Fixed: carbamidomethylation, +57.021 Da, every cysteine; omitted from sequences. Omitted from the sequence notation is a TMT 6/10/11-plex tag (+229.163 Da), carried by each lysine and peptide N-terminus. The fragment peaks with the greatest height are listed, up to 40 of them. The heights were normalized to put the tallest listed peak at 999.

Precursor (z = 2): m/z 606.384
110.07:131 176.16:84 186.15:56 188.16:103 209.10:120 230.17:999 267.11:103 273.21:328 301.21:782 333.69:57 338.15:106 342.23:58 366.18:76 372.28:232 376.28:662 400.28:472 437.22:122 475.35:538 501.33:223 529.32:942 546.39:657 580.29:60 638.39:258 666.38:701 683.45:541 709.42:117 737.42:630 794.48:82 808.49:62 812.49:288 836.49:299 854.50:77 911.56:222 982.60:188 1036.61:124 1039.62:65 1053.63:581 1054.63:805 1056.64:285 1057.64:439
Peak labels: y1 +K = 376.28; y2 +V = 475.35; y3 +A = 546.39; y4 +H = 683.45; y4(2+) = 342.23; y5 +E = 812.49; y6 +V = 911.56; b1 +A = 301.21; b2 +V = 400.28; b3 +E = 529.32; b4 +H = 666.38; b4(2+) = 333.69; b5 +A = 737.42; b6 +V = 836.49; y5-H2O = 794.48; a1 = 273.21; a2 = 372.28; a3 = 501.33; a4 = 638.39; a5 = 709.42; a6 = 808.49; int(HA) = 209.10; int(EH) = 267.11; int(EHA) = 338.15; int(VEH) = 366.18; int(VEHA) = 437.22; immonium H = 110.07; whole tag = 230.17
Peptide: AVEHAVK (prob. 99%)
Elemental formula: C49[13C]8H96N12[15N]2O14; Neutral mass: 1210.753 Da

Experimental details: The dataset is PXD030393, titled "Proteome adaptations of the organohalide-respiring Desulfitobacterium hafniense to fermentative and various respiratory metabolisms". The origin of the sample is Desulfitobacterium hafniense DCB-2. Recorded for this sample: strain: DCB-2; material: cells; extract: OFF-Gel peptide fraction; fraction: 09. enzyme=trypsin. MS2 spectra: HCD, acquired on Orbitrap Fusion Lumos.